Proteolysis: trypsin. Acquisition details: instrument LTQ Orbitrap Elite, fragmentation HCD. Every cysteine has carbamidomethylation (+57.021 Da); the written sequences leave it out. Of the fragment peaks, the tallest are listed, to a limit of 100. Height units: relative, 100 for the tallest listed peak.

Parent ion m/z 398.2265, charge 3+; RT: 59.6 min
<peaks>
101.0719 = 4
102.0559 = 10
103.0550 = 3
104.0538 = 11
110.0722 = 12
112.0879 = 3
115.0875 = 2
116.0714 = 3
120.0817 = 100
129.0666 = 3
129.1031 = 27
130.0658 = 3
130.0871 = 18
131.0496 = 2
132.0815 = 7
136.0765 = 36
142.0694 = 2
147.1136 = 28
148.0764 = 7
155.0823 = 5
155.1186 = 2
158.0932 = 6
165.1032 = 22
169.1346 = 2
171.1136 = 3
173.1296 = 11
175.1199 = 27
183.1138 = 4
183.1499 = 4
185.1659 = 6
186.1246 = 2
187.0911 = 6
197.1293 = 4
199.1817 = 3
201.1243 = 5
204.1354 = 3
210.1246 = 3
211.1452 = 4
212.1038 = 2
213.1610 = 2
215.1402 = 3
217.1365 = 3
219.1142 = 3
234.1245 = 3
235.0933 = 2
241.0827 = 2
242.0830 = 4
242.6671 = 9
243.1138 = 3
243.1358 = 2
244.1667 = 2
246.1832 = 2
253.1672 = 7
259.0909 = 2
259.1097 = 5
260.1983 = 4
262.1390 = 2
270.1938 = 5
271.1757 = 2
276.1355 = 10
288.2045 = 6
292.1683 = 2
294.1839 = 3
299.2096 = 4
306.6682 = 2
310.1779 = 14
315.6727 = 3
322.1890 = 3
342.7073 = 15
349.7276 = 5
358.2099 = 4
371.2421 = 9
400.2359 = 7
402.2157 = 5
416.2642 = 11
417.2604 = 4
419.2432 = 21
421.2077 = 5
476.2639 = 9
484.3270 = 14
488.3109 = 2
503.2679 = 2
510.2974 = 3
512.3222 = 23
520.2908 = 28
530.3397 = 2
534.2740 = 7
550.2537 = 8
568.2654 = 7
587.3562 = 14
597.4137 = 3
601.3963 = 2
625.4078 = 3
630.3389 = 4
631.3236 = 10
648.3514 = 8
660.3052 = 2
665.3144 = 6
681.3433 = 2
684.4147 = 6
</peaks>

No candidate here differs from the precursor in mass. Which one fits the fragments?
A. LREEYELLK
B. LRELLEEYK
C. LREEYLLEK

The answer is B. Counting the matched b and y ions gives 3 for A, 7 for B and 2 for C.

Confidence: 0.99
Peaks accounted for: 102.0559 -> imm(E); 112.0879 -> imm(R-NH3); 129.1031 -> y1-H2O; 130.0871 -> y1-NH3; 136.0765 -> imm(Y); 147.1136 -> y1; 253.1672 -> b2-NH3; 270.1938 -> b2; 292.1683 -> y2-H2O; 310.1779 -> y2; 371.2421 -> a3; 421.2077 -> y3-H2O; 484.3270 -> a4; 512.3222 -> b4; 550.2537 -> y4-H2O; 568.2654 -> y4; 597.4137 -> a5; 625.4078 -> b5; 681.3433 -> y5